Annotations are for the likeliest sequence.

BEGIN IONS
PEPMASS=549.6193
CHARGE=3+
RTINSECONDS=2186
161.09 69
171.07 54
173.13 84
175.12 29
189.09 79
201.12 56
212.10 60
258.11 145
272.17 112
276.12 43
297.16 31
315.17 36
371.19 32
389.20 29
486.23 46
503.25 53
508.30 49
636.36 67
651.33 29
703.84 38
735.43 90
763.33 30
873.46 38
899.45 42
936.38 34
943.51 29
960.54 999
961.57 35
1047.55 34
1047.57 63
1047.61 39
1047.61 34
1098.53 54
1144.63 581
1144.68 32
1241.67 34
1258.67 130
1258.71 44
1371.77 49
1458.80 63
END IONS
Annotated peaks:
  175.12 y1
  272.17 y2
  508.30 y4
  636.36 y5
  735.43 y6
  960.54 y8
  1047.57 y9
  1144.63 y10
  1258.67 y11
  1371.77 y12
  1458.80 y13
  189.09 b2
  276.12 b3
  389.20 b4
  503.25 b5
  943.51 y8-NH3
  171.07 b2-H2O
  258.11 b3-H2O
  371.19 b4-H2O
  486.23 b5-NH3
  161.09 a2
  212.10 internal NP
  297.16 internal SLN-H2O
  315.17 internal SLN
Possible identities:
* TSSLNPSPQVQHVPR, probability 0.99
Modifications: none | Elemental formula: C70H115N23O23 | Theoretical neutral mass: 1645.8536 Da | Mass error: -10.6 ppm | Intensity explained: 82% | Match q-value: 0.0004 | Protein match: T0143862 isoform 1 (CK820_G0040903, A0A2J8K7J9) | Protein's organism: Pan troglodytes | Observed mass: 1645.836 Da | Residues the ladder does not order: T1-S2, P8-Q9, H12-V13

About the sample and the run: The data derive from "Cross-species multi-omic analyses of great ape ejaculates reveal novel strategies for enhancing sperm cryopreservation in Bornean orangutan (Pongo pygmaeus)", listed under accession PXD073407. Organisms in this study: Pan troglodytes and Pongo pygmaeus. Experimental condition: material: sperm cells. The proteins were cleaved with trypsin. The peptides were measured on Orbitrap Fusion.